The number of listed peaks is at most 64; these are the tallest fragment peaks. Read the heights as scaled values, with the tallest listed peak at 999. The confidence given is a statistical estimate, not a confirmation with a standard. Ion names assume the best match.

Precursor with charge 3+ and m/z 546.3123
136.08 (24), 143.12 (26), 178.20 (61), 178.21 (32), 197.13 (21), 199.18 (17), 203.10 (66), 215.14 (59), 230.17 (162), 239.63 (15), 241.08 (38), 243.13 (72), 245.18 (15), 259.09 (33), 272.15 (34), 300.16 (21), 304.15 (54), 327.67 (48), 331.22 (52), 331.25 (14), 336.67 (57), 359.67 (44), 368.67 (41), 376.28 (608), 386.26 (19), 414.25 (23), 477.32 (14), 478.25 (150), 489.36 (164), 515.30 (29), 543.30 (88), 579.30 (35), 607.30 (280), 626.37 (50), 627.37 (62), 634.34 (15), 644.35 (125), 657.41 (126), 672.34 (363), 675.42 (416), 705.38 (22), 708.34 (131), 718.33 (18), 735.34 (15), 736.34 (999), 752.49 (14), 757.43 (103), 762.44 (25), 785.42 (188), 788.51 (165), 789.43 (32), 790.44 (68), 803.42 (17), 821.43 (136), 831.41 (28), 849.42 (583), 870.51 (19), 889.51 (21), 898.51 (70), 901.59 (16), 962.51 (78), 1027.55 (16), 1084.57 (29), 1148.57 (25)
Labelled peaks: y1 376.28; y2 489.36; y2^2 245.18; y4 675.42; y5 788.51; y6 901.59; b1 331.22; b2 478.25; b3 607.30; b4 736.34; b5 849.42; b6 962.51; b8 1148.57; y4-18 657.41; b2-64 414.25; b3-64 543.30; b4-64 672.34; b4-18 718.33; b5-64 785.42; b5-18 831.41; b6-64 898.51; b7-64 1027.55; b8-64 1084.57; a3 579.30; a4 708.34; a5 821.43; internal-EI-28 215.14; internal-EE-18 241.08; internal-EI 243.13; internal-EE 259.09; internal-LEG 300.16; intact tag 230.17
Possible sequences:
1. (tmt)-TM(ox)EEILEGLK(tmt), probability 99%
Formula: C66[13C]8H127N13[15N]2O23S
Intensity explained: 81%
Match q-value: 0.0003
Protein: Serine protease inhibitor A3K (Serpina3k, P07759)
Protein's organism: Mus musculus

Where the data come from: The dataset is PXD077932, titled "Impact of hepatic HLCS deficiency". Biological source: Mus musculus. Sample details: run type: fraction series; material: liver; genotype: Hlcs floxed; time: 24 h fasted; tmt mix: eGFP-injected control and iCre-injected Hlcs liver knockout; fraction: 14. The peptides result from digestion with trypsin. Peptides were fragmented with HCD and the spectra were recorded on Orbitrap Fusion Lumos.